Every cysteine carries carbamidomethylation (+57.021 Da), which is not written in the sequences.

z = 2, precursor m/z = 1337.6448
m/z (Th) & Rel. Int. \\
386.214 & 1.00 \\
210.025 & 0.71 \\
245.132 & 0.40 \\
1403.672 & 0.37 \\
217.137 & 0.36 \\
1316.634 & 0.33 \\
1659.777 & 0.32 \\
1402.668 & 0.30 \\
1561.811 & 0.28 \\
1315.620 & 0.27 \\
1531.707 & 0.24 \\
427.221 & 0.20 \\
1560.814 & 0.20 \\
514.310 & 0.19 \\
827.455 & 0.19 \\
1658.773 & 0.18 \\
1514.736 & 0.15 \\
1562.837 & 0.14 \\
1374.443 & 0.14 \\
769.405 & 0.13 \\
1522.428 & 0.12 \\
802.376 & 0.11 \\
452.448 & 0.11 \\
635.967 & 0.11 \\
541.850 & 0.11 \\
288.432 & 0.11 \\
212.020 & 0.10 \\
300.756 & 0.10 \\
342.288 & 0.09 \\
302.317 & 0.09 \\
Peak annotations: 386.214 [y4]; 514.310 [y5]; 827.455 [y8]; 1315.620 [y12]; 1402.668 [y13]; 1658.773 [y15]; 245.132 [b2]; 802.376 [b7]; 217.137 [a2]; 427.221 [int PSLE]; 1316.634 [y12 isotope]; 1403.672 [y13 isotope]; 1659.777 [y15 isotope]
Sequence: MIMPSLETLQQSPEMMAQNKPGGR 0.90
Elemental formula: C111H188N32O36S4
Precursor mass error: +0.1 ppm
Explained intensity: 59%
Bond coverage: 8 of 23
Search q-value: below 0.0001
Protein match: Uncharacterized protein (LtaPh_3535400, A0A640KU25)
Protein's organism: Leishmania tarentolae

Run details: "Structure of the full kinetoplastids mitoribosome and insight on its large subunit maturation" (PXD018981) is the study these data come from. The study covers Leishmania tarentolae and Trypanosoma cruzi cruzi. The proteins had been digested by trypsin. Which instrument and fragmentation? Q Exactive and HCD.